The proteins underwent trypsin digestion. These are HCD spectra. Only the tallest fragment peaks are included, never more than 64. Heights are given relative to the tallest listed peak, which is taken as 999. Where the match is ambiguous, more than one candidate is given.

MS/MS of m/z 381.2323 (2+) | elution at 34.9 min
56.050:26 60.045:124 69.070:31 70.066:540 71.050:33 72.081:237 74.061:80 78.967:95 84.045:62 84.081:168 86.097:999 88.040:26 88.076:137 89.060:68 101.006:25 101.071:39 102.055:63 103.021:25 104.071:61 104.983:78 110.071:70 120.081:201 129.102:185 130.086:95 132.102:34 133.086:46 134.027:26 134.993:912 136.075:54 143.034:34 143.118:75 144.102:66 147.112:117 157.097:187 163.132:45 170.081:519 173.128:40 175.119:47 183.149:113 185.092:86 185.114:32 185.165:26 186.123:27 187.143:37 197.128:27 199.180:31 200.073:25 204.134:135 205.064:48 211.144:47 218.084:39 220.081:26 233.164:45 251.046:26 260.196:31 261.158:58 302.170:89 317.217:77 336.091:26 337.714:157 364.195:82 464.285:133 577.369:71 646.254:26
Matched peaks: y1 (147.112); y2 (204.134); y3 (317.217); y4 (464.285); y5 (577.369); y6 2+ (337.714); b2 (185.092); y1-H2O (129.102); y1-NH3 (130.086); y2-H2O (186.123); a1 (60.045); a2 (157.097); int PI-CO (183.149); int PI (211.144); int IF-CO (233.164); int IF (261.158); P immonium (70.066); K-NH3 immonium (84.081); L/I immonium (86.097); F immonium (120.081)
Assignment: SPIFLGK 99%
PTMs: none
Formula: C37H60N8O9
Precursor mass error: +2.3 ppm
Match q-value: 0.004
Neutral mass: 760.450 Da
Residues the ladder does not order: none